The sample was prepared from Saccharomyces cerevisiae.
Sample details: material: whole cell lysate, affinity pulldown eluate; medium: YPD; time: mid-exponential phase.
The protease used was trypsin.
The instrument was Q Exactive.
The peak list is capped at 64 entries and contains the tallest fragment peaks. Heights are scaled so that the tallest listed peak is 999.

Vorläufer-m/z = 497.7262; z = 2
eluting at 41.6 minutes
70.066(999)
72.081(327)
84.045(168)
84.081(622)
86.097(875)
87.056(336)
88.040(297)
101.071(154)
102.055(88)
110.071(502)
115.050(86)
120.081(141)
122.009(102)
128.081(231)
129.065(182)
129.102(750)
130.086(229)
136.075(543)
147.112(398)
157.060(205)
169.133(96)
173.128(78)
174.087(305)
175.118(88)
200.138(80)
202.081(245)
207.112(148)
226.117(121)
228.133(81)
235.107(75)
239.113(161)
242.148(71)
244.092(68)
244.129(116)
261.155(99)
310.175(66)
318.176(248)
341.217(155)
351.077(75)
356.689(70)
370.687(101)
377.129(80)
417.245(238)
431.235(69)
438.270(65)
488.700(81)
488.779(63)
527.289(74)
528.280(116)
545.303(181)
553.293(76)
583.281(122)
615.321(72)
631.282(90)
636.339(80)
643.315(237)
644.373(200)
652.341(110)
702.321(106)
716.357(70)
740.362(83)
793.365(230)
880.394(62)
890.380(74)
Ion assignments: 147.112 y1, 261.155 y2, 318.176 y3, 417.245 y4, 545.303 y5, 644.373 y6, 793.365 y7, 880.394 y8, 202.081 b2, 351.077 b3, 129.102 y1-H2O, 130.086 y1-NH3, 244.129 y2-NH3, 528.280 y5-NH3, 87.056 a1, 174.087 a2, 377.129 int(C(+45.99)VQ), 72.081 imm V, 84.045 imm Q-NH3, 84.081 imm K-NH3, 101.071 imm Q
Best match: NSC(+45.99)VQVGNK (99%)
Mods: methylthio (MMTS) blocking on C3
Chemical formula: C38H67N13O14S2
Calculated mass: 993.4372 Da
Intensity explained: 42%
Backbone bonds with an ion: 8 of 8
Protein: Pre-rRNA-processing protein IPI3 (IPI3, P53877)
Residues: 35-43